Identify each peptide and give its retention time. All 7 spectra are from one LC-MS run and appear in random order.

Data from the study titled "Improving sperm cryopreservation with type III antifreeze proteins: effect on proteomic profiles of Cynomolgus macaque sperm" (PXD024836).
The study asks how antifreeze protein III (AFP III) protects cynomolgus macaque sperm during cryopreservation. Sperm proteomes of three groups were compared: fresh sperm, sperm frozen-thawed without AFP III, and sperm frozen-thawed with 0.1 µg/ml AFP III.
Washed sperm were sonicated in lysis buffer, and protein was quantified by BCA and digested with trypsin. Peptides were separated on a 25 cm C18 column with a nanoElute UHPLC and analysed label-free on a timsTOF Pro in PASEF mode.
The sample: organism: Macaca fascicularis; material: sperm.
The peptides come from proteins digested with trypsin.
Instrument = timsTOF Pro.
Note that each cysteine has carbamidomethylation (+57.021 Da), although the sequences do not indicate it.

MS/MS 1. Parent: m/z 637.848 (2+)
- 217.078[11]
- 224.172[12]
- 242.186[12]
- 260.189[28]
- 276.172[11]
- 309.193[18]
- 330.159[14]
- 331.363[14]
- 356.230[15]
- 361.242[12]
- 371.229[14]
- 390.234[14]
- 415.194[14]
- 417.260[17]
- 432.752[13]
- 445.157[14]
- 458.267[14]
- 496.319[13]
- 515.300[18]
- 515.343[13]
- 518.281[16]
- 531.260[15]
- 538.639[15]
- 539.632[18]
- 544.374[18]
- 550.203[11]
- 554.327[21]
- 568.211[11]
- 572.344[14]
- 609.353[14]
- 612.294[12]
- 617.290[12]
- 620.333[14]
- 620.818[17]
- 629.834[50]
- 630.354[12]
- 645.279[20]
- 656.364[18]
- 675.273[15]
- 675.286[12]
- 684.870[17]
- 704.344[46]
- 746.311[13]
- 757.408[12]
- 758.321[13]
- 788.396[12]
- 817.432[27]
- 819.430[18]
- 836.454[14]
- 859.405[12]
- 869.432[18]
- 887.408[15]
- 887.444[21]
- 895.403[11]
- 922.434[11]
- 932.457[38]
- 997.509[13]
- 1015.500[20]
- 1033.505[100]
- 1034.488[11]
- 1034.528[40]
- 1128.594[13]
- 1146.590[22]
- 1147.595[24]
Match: KLTDIWEELK 99%
Labelled peaks:
b2-18: 224.172
b2: 242.186
y3-18: 371.229
int(DIW): 415.194
b4: 458.267
y4: 518.281
b5-17: 554.327
y5: 704.344
b6: 757.408
y6: 817.432
b7-17: 869.432
y7: 932.457
b8-18: 997.509
b8: 1015.500
y8: 1033.505
b9: 1128.594
y9: 1146.590
y9 M+1: 1147.595
RT: 48.1 min

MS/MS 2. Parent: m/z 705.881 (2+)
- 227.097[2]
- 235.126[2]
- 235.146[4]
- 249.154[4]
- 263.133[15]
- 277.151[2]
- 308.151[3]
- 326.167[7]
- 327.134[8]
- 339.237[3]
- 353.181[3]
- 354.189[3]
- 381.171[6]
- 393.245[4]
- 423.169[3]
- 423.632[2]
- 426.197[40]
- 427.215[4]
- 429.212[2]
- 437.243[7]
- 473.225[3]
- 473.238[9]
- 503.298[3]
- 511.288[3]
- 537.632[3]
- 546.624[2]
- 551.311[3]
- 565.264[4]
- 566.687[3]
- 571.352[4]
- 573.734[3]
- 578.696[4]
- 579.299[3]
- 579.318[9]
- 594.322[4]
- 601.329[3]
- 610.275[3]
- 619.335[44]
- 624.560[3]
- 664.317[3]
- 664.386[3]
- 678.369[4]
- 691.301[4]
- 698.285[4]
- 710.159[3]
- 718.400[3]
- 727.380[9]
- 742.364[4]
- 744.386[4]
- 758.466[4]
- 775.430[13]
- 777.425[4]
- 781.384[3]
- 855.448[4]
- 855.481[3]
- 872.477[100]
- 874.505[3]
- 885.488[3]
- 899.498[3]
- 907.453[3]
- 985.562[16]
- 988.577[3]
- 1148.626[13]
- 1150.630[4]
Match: VYYLPGVPEVFK 99%
Labelled peaks:
a2: 235.146
b2: 263.133
y2-17: 277.151
int(VPE): 326.167
y3: 393.245
b3: 426.197
y5-18: 601.329
y5: 619.335
y6: 718.400
y7: 775.430
y8-17: 855.448
y8: 872.477
y9: 985.562
y10: 1148.626
RT: 64.0 min

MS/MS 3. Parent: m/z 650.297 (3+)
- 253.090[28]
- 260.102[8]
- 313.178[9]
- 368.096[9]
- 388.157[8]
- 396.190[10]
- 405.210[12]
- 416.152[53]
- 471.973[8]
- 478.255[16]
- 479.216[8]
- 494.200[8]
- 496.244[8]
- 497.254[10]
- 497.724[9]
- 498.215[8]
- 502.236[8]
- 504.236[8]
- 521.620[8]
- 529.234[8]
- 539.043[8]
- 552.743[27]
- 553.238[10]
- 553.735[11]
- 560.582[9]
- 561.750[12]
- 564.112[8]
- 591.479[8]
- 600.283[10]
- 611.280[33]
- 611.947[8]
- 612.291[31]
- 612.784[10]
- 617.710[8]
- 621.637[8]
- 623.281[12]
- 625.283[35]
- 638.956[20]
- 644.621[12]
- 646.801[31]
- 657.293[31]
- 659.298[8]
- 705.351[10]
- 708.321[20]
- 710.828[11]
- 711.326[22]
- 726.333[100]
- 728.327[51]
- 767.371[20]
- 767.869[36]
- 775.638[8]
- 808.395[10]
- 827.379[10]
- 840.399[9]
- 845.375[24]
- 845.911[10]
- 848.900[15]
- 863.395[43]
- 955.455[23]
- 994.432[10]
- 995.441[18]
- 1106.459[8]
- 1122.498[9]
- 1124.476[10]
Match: DHYLQAVQMHTEFSSR 99%
Labelled peaks:
b2: 253.090
int(QM): 260.102
a3: 388.157
int(YLQ): 405.210
b3: 416.152
y4-17: 479.216
y4: 496.244
y8(2+): 497.724
b4: 529.234
y9-18(2+): 552.743
y9-17(2+): 553.238
y9-17(2+) M+1: 553.735
y9(2+): 561.750
y10(2+): 611.280
y5: 625.283
prec-17(3+): 644.621
y11(2+): 646.801
b5: 657.293
y6-18: 708.321
y12(2+): 710.828
y6: 726.333
b6: 728.327
y13(2+): 767.371
y13(2+) M+1: 767.869
y14-17(2+): 840.399
y7-18: 845.375
y14(2+): 848.900
y7: 863.395
b8: 955.455
y8: 994.432
y9: 1122.498
RT: 28.5 min

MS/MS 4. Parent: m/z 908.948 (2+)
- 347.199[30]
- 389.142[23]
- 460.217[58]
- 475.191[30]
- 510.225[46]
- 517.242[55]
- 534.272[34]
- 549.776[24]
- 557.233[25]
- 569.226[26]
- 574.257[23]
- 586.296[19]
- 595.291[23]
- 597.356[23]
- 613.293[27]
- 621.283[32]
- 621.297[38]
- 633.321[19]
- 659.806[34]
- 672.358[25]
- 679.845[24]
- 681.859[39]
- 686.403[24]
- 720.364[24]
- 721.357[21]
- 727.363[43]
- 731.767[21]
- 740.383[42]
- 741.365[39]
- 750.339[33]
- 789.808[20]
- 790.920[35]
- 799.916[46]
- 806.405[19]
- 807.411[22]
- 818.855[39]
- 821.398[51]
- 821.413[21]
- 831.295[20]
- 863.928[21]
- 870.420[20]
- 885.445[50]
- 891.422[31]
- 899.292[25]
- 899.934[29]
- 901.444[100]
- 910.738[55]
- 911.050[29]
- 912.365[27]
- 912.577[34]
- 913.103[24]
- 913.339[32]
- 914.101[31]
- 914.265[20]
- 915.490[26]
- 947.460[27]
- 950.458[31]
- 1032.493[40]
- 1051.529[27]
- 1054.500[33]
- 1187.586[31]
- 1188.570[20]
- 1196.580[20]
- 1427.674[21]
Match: SMQLGLHTQTVSCLNK 99%
Labelled peaks:
b4: 460.217
int(SCLN): 475.191
b5: 517.242
y4: 534.272
b6-17: 613.293
y5: 621.297
b12-18(2+): 633.321
y6: 720.364
y13-17(2+): 727.363
y14-18(2+): 790.920
y14(2+): 799.916
y7: 821.413
prec-18(2+): 899.934
y9-18: 1032.493
y10: 1187.586
b11: 1196.580
RT: 27.0 min

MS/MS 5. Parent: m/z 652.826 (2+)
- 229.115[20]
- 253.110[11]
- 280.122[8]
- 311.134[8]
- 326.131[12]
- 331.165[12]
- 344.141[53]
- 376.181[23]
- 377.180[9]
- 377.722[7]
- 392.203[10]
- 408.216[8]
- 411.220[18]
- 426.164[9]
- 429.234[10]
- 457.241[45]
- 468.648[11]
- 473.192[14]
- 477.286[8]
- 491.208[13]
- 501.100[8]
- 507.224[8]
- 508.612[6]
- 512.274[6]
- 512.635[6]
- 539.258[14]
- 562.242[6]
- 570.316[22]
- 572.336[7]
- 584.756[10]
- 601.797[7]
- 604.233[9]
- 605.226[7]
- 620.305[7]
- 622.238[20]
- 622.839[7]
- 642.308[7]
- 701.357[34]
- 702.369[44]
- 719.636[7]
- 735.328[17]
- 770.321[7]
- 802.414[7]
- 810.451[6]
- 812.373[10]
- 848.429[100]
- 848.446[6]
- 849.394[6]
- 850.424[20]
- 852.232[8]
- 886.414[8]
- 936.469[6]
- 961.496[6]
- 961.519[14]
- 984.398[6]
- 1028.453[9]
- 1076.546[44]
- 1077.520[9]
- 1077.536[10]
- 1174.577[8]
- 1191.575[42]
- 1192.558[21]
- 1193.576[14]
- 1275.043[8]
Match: LDDLFMIFYK 99%
Labelled peaks:
b2: 229.115
b3-18: 326.131
b3: 344.141
int(DLF): 376.181
y3: 457.241
int(DDLF): 491.208
int(DLFM): 507.224
y4: 570.316
y5: 701.357
b6: 735.328
b7: 848.429
y6: 848.446
y7: 961.519
y8: 1076.546
y9: 1191.575
RT: 78.6 min

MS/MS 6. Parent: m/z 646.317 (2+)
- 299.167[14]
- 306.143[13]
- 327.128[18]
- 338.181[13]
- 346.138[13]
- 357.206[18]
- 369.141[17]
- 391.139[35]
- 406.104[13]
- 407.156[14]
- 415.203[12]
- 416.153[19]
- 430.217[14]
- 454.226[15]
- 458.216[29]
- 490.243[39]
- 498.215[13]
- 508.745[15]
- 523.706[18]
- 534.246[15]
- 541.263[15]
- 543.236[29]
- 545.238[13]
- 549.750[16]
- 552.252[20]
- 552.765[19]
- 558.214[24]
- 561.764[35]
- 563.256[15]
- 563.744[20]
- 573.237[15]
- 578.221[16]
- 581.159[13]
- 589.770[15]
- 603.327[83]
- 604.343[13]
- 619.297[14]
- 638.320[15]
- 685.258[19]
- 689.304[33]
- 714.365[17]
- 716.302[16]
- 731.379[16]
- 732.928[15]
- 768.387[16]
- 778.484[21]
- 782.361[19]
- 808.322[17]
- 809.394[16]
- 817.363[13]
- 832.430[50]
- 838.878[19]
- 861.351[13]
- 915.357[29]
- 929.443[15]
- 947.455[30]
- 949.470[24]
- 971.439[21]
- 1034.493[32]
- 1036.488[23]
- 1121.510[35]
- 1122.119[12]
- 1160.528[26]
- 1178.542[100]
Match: IGSSDTQLDEVK 99%
Labelled peaks:
y3-18: 357.206
int(SSDT): 391.139
int(DTQL): 458.216
y4: 490.243
y9-18(2+): 508.745
b6-18: 543.236
y10-18(2+): 552.252
y11(2+): 589.770
y5: 603.327
b7: 689.304
y6-17: 714.365
y6: 731.379
y7: 832.430
y8-18: 929.443
y8: 947.455
y9: 1034.493
y10: 1121.510
y11-18: 1160.528
y11: 1178.542
RT: 15.1 min

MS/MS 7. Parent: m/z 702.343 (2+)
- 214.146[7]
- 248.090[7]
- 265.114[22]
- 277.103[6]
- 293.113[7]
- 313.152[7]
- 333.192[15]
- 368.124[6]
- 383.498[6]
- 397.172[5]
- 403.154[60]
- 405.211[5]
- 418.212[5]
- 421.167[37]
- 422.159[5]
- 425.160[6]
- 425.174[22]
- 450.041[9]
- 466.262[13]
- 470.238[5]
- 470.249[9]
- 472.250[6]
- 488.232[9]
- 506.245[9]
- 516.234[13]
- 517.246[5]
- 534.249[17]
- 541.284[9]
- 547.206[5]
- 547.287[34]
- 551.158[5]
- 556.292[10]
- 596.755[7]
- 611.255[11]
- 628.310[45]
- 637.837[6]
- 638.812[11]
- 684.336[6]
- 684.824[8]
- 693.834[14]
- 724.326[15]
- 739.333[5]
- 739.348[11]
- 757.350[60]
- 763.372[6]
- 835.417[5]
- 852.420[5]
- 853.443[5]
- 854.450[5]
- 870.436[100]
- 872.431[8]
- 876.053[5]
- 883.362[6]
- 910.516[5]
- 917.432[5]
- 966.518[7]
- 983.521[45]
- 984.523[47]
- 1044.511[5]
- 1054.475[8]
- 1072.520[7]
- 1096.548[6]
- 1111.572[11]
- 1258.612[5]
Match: EYQIIESAHWK 99%
Labelled peaks:
a2: 265.114
b2: 293.113
y2: 333.192
b3-18: 403.154
int(YQI): 405.211
b3: 421.167
int(ESAH): 425.174
y3: 470.249
b4-18: 516.234
b4: 534.249
y4: 541.284
y9-18(2+): 547.287
y9(2+): 556.292
y5: 628.310
y10(2+): 637.837
prec-17(2+): 693.834
y6-18: 739.348
y6: 757.350
y7-18: 852.420
y7: 870.436
b8-17: 917.432
y8-17: 966.518
y8: 983.521
y8 M+1: 984.523
b9-17: 1054.475
y9: 1111.572
RT: 28.4 min